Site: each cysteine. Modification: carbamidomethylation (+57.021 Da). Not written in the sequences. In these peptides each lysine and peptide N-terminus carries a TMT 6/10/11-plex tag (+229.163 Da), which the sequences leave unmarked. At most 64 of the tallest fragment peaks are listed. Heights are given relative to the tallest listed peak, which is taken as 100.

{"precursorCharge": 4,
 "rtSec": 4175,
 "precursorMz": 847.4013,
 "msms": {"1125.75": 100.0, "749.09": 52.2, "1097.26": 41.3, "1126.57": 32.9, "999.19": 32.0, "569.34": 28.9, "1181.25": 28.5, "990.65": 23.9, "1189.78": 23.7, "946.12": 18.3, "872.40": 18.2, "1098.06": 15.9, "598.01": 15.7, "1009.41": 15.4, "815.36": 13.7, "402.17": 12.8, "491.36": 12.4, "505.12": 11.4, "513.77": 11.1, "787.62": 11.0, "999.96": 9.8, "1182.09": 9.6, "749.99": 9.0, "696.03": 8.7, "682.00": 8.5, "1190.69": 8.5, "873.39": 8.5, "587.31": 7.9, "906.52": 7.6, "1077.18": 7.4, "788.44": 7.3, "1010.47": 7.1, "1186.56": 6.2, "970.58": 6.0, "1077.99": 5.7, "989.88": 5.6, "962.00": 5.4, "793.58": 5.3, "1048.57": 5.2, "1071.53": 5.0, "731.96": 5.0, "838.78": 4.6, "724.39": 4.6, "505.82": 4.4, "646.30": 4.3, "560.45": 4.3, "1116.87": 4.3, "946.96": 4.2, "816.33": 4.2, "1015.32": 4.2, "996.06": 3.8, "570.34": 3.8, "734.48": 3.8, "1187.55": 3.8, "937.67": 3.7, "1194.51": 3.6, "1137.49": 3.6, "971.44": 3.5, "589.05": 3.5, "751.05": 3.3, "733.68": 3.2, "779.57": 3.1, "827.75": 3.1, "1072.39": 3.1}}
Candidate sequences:
  GDQGPMGHQGPVGQEGEPGRP[+15.9949]GSP[+15.9949]GLP[+15.9949]GMP[+15.9949]GR, probability 0.45
  GDQGPMGHQGPVGQEGEPGRP[+15.9949]GSP[+15.9949]GLPGM[+15.9949]P[+15.9949]GR, probability 0.10
  GDQGPMGHQGPVGQEGEPGRP[+15.9949]GSP[+15.9949]GLP[+15.9949]GM[+15.9949]PGR, probability 0.10
Positional isomers that this scan does not fully resolve.
Fragment matches (best match): {"b2": 402.17, "b8++": 505.12, "b9++ or b4-H2O": 569.34, "b4": 587.31, "b10++": 598.01, "b12++": 696.03, "y15++": 749.09, "b6": 815.36, "b7": 872.40, "b7 13C": 873.39, "y18++": 906.52, "b17++": 946.12, "y19++": 970.58, "y20++": 999.19, "b8": 1009.41, "b8 13C": 1010.47, "y21++": 1048.57, "y22++": 1097.26, "y23++": 1125.75, "b9": 1137.49, "y12": 1186.56, "y12 13C": 1187.55, "y24++": 1189.78, "b10": 1194.51}

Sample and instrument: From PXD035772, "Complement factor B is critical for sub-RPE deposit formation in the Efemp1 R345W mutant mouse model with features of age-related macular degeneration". Sample from Mus musculus. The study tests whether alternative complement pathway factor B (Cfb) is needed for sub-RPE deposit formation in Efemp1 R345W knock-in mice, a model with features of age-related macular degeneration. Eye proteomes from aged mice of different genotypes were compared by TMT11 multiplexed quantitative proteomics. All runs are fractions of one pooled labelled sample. For digestion, trypsin was used. Recorded with CID fragmentation (instrument: Orbitrap Fusion Lumos). MS2 resolution: low (0.5 m/z tolerance).